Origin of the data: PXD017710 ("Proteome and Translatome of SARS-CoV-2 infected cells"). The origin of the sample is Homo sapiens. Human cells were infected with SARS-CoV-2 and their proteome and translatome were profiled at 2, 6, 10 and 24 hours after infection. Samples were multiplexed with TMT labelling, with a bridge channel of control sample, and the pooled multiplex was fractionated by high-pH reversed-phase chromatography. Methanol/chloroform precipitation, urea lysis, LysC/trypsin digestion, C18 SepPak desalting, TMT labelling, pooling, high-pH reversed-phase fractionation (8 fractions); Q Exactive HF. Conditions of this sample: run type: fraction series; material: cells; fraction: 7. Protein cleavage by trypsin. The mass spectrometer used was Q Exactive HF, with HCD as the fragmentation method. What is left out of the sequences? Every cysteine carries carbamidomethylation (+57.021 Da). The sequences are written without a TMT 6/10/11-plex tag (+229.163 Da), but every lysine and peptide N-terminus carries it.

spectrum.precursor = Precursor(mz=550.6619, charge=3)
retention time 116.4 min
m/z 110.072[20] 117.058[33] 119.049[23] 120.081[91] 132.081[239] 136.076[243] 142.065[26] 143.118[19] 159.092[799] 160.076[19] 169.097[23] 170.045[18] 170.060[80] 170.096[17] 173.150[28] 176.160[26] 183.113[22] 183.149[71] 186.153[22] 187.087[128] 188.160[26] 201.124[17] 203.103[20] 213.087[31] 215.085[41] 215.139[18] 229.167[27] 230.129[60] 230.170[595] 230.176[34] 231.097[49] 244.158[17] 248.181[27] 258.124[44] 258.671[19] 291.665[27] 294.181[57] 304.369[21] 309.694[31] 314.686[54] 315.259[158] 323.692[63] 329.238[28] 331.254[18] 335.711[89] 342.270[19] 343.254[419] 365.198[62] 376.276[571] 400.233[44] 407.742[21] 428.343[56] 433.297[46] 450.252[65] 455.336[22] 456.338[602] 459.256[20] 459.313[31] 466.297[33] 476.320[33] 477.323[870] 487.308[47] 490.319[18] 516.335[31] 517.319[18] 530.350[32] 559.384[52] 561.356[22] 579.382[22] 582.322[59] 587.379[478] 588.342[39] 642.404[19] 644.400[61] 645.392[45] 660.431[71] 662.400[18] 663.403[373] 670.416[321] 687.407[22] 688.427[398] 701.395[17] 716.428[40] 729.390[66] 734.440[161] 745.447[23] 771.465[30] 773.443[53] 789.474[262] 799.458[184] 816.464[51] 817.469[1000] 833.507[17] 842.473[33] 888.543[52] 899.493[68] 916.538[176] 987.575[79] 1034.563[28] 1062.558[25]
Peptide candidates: {"LLMTEVAWTK": "99%"}
Chemical formula: C71[13C]8H130N14[15N]2O19S | Precursor error: +0.7 ppm | Share of listed intensity explained: 74% | Bonds covered: 9 of 9 | Observed mass: 1648.964 Da | Order not fixed by the main ion series: none
Matched peaks: 159.09 -> W immonium | 203.10 -> int(TE-CO) | 213.09 -> int(TE-H2O) | 230.13 -> int(AW-CO) | 230.17 -> intact tag | 231.10 -> int(TE) | 258.12 -> int(AW) | 315.26 -> a_1 | 323.69 -> y_3-NH3^2 | 343.25 -> b_1 | 376.28 -> y_1 | 428.34 -> a_2 | 456.34 -> b_2 | 459.31 -> y_2-H2O | 477.32 -> y_2 | 559.38 -> a_3 | 587.38 -> b_3 | 645.39 -> y_3-H2O | 660.43 -> a_4 | 663.40 -> y_3 | 670.42 -> b_4-H2O | 688.43 -> b_4 | 716.43 -> y_4-H2O | 734.44 -> y_4 | 789.47 -> a_5 | 799.46 -> b_5-H2O | 817.47 -> b_5 | 833.51 -> y_5 | 888.54 -> a_6 | 916.54 -> b_6 | 987.58 -> b_7